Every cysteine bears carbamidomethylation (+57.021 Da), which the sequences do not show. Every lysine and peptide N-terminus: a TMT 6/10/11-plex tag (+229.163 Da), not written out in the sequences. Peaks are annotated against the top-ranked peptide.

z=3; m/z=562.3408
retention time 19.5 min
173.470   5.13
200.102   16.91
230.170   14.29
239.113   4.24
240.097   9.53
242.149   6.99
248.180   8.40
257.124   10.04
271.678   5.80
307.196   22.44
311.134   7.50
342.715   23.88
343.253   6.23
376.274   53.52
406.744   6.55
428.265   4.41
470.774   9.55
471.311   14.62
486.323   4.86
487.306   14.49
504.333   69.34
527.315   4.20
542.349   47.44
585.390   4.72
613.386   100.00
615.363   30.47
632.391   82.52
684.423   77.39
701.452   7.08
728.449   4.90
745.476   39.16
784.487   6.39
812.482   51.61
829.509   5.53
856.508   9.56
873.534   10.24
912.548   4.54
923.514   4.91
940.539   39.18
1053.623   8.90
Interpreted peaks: y(1) (376.27), y(2) (504.33), y(3) (632.39), y(4) (745.48), y(5) (873.53), b(1) (343.25), b(2) (471.31), b(3) (542.35), b(4) (613.39), b(5) (684.42), b(6) (812.48), b(7) (940.54), b(8) (1053.62), y(2)-H2O (486.32), y(2)-NH3 (487.31), y(3)-NH3 (615.36), y(4)-NH3 (728.45), y(5)-NH3 (856.51), b(7)-NH3 (923.51), a(4) (585.39), a(6) (784.49), a(7) (912.55), int. QA (200.10), int. QL (242.15), int. QQ (257.12), intact tag (230.17)
Assignment: IQAAAQQLQQK
Confidence: firm
Mods: only the fixed ones; Monoisotopic mass: 1684.0037 Da; Mass error: -1.9 ppm; Share of listed intensity explained: 86%; Bond coverage: 10 of 10; Organism: Chaetomium thermophilum; Precursor neutral mass: 1684.001 Da; Residues the ladder does not order: none

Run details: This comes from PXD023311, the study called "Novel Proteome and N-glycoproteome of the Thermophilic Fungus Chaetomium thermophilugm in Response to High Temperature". Sample: Thermochaetoides thermophila. Sample details: strain: CGMCC 3.17990; material: mycelium; medium: CCM medium; time: 3 days growth; temperature: 30, 50 and 55 °C mixed in one TMT set; fraction: 4. Digestion enzyme: trypsin. Setup: Q Exactive Plus, HCD.